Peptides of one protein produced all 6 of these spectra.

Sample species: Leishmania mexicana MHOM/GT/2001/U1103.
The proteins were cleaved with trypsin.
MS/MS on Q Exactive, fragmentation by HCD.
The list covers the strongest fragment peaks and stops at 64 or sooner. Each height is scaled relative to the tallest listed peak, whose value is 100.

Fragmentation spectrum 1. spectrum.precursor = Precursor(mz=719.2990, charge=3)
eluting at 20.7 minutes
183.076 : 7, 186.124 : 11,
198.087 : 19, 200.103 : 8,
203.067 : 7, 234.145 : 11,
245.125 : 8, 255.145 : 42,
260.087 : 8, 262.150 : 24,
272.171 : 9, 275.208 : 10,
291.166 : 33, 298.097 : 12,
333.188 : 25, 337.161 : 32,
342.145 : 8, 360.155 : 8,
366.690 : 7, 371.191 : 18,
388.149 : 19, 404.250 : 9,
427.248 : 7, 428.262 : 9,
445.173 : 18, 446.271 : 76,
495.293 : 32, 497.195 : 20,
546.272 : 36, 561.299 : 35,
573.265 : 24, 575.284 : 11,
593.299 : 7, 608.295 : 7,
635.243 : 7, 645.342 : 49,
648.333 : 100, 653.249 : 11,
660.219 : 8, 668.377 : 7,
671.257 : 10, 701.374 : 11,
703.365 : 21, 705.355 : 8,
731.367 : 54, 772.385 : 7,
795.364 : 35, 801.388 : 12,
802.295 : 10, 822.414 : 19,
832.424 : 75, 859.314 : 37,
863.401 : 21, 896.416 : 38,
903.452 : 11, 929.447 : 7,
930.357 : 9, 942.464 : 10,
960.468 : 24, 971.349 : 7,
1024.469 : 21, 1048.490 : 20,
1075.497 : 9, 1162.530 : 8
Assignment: AQHC(+57.02)SSMGASDGATM(+15.99)SDLASR (firm)
Peaks accounted for: y6 at 648.33 | y4 at 446.27 | y7-CH4SO at 731.37 | y8 at 896.42 | b8 at 859.31 | y5 at 561.30 | y7 at 795.36 | b3 at 337.16 | y3 at 333.19 | y10-CH4SO at 960.47 | y2 at 262.15 | y10 at 1024.47 | b4 at 497.20 | internal-HC(+57.02) at 298.10 | y9-CH4SO at 903.45 | b6-H2O at 653.25 | b7 at 802.30 | b6 at 671.26 | y4-H2O at 428.26 | b9 at 930.36 | y11-CH4SO at 1075.50 | internal-SDG at 260.09 | b2 at 200.10 | y2-NH3 at 245.13 | y12-CH4SO at 1162.53 | internal-SD at 203.07 | b2-NH3 at 183.08

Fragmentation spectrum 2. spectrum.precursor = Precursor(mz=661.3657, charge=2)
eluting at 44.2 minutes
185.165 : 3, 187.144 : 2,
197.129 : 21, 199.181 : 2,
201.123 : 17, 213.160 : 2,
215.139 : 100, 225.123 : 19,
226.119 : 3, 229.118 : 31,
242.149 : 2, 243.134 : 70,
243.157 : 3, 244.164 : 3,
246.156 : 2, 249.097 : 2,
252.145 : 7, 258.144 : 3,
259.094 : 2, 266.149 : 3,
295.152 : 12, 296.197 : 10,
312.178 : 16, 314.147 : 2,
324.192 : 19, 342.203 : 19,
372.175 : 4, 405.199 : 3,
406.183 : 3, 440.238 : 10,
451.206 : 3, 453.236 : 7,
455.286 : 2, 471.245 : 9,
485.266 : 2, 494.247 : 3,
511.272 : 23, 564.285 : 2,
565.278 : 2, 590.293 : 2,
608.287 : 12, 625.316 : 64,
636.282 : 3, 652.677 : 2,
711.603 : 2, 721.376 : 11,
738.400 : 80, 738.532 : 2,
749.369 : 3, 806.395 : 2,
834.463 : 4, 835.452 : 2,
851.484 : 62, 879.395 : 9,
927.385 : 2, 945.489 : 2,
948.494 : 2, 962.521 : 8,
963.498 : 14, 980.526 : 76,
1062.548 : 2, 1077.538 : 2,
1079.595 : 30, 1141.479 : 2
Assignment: ELVELLNAQHR (firm)
Peaks accounted for: a2 at 215.14 | y6 at 738.40 | y8 at 980.53 | b2 at 243.13 | y5 at 625.32 | y7 at 851.48 | internal-VE at 229.12 | y9 at 1079.60 | y4 at 511.27 | b3-H2O at 324.19 | b3 at 342.20 | b2-H2O at 225.12 | internal-VE-CO at 201.12 | y2 at 312.18 | y8-NH3 at 963.50 | y5-NH3 at 608.29 | y2-NH3 at 295.15 | y6-NH3 at 721.38 | y3 at 440.24 | b4 at 471.25 | y8-H2O at 962.52 | b4-H2O at 453.24 | y7-NH3 at 834.46 | internal-NAQH at 451.21 | internal-LV-CO at 185.17 | y4-NH3 at 494.25 | internal-LV at 213.16 | internal-NAQ at 314.15 | internal-LVEL at 455.29

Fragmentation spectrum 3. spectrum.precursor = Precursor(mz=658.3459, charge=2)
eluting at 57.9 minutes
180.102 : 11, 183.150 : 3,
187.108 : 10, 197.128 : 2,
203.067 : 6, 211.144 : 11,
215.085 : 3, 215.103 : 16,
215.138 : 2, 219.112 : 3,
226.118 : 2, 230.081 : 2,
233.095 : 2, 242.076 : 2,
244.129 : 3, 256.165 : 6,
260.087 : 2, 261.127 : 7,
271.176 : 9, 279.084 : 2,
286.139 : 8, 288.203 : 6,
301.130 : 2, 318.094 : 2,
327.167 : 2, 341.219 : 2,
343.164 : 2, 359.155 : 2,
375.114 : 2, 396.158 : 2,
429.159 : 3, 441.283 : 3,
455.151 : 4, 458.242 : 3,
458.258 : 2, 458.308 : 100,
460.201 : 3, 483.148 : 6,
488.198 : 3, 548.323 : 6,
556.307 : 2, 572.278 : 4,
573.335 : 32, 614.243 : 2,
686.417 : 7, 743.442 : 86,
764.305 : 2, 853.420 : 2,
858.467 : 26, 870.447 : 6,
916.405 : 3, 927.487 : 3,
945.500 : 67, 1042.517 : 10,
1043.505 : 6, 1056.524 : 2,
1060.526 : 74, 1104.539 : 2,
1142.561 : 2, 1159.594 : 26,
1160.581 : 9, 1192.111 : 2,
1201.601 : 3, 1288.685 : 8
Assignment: GVVDSDGLDGLLR (firm)
Peaks accounted for: y4 at 458.31 | y7 at 743.44 | y10 at 1060.53 | y9 at 945.50 | y5 at 573.34 | y8 at 858.47 | y11 at 1159.59 | internal-VD at 215.10 | internal-VD-CO at 187.11 | y10-H2O at 1042.52 | y2-NH3 at 271.18 | internal-DGL at 286.14 | y6 at 686.42 | y2 at 288.20 | internal-DS at 203.07 | b3 at 256.17 | y10-NH3 at 1043.51 | y9-H2O at 927.49 | y4-NH3 at 441.28 | internal-SDG at 260.09 | y11-NH3 at 1142.56 | internal-SDG-H2O at 242.08 | y5-NH3 at 556.31 | internal-DSD at 318.09 | internal-GLDG at 343.16 | internal-DSDG at 375.11

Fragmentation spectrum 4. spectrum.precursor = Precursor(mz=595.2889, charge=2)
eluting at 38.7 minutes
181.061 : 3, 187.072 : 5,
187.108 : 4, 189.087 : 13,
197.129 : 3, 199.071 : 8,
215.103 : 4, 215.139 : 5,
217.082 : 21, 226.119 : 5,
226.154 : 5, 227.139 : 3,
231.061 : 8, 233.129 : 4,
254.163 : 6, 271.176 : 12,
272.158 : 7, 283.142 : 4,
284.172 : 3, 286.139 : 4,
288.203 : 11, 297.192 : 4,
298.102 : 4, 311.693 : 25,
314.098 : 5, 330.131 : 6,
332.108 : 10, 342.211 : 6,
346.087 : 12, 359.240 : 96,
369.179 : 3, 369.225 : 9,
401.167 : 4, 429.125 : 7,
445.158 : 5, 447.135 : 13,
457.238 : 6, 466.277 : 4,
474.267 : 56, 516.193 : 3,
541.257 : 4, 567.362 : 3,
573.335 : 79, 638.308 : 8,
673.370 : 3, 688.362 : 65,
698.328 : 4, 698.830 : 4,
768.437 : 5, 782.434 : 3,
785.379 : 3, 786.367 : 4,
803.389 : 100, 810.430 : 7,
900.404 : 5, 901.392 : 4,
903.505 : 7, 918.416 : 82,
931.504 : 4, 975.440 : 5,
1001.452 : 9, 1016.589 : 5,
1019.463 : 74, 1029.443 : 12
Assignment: GLTDDDVDALR (firm)
Peaks accounted for: y7 at 803.39 | y3 at 359.24 | y8 at 918.42 | y5 at 573.34 | y9 at 1019.46 | y6 at 688.36 | y4 at 474.27 | internal-TD at 217.08 | internal-TD-CO at 189.09 | internal-TDDD at 447.14 | internal-DDD at 346.09 | y2-NH3 at 271.18 | y2 at 288.20 | internal-TDD at 332.11 | y9-H2O at 1001.45 | internal-DD at 231.06 | internal-TD-H2O at 199.07 | b3 at 272.16 | y4-NH3 at 457.24 | y3-NH3 at 342.21 | internal-DDV at 330.13 | internal-DDDV at 445.16 | y8-H2O at 900.40 | internal-DA at 187.07 | internal-TDD-H2O at 314.10 | internal-LT at 215.14 | y8-NH3 at 901.39 | internal-VDA at 286.14 | internal-DV at 215.10 | internal-DVDA at 401.17 | internal-DV-CO at 187.11 | y7-NH3 at 786.37 | y7-H2O at 785.38 | internal-LT-H2O at 197.13 | b4-H2O at 369.18

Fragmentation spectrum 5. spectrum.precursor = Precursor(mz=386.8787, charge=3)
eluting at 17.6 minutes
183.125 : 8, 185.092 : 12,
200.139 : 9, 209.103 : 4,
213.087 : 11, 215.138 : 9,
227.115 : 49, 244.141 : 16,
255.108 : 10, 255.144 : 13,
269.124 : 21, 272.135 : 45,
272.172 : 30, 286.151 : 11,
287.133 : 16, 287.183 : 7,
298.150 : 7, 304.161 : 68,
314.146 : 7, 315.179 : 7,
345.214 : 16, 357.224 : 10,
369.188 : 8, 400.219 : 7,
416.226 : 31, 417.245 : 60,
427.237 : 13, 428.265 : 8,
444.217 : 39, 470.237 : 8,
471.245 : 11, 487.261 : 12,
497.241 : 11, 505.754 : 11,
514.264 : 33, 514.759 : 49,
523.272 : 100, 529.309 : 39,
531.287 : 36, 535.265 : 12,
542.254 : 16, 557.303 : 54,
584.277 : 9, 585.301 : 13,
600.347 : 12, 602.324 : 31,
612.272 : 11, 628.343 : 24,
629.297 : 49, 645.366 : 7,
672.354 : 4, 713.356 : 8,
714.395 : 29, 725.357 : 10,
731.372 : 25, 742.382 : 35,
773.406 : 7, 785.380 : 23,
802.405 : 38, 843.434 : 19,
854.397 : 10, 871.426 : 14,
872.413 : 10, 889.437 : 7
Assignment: ISRAEANIER (firm)
Peaks accounted for: y9²⁺ at 523.27 | y2 at 304.16 | y3 at 417.25 | b5 at 557.30 | y9-NH3²⁺ at 514.76 | internal-SRAE at 444.22 | a5 at 529.31 | y7 at 802.41 | y4 at 531.29 | b7 at 742.38 | y4-NH3 at 514.26 | y5 at 602.32 | y6 at 731.37 | b6 at 628.34 | y7-NH3 at 785.38 | internal-SR at 244.14 | y2-NH3 at 287.13 | y5-NH3 at 585.30 | a6 at 600.35 | y8-NH3²⁺ at 471.25 | y2-H2O at 286.15 | b7-NH3 at 725.36 | b3 at 357.22 | y6-H2O at 713.36 | b4 at 428.27 | internal-SRA at 315.18 | y3-NH3 at 400.22

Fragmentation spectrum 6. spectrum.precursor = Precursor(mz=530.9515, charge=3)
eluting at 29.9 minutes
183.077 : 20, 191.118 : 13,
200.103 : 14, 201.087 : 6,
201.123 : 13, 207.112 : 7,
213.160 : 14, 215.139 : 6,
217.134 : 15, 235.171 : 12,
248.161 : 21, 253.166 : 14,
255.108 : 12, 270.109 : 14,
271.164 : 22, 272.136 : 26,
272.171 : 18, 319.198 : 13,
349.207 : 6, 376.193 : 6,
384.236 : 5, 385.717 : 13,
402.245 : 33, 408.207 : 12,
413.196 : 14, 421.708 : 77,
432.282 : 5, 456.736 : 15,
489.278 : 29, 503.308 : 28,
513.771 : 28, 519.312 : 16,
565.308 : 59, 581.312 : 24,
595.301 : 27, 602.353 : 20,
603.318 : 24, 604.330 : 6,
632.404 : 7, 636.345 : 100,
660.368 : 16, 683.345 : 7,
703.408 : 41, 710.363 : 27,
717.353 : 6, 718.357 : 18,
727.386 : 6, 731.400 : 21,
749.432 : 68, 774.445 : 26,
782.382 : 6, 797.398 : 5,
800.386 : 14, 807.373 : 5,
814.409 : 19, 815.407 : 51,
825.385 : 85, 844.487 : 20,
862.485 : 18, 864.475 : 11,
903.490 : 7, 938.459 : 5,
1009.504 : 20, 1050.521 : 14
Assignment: LRRDGEDIAYLNR (firm)
Peaks accounted for: y5 at 636.35 | b7-NH3 at 825.39 | b7²⁺ at 421.71 | y6 at 749.43 | y4 at 565.31 | y3 at 402.25 | b9²⁺ at 513.77 | b6-NH3 at 710.36 | b10²⁺ at 595.30 | y2-NH3 at 272.14 | b5-NH3 at 581.31 | b4²⁺ at 271.16 | b9-NH3 at 1009.50 | b7-NH3²⁺ at 413.20 | b2-NH3 at 253.17 | y9 at 1050.52 | b6 at 727.39 | b8-NH3 at 938.46 | y3-H2O at 384.24

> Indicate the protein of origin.
Uncharacterized protein (LMXM_14_1220, E9APW9).

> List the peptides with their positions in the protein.
LRRDGEDIAYLNR (388-400), GVVDSDGLDGLLR (435-447), GLTDDDVDALR (486-496), AQHCSSMGASDGATMSDLASR (630-650), ISRAEANIER (651-660), ELVELLNAQHR (683-693).

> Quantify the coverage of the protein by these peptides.
8% of the protein: 79 of 935 residues.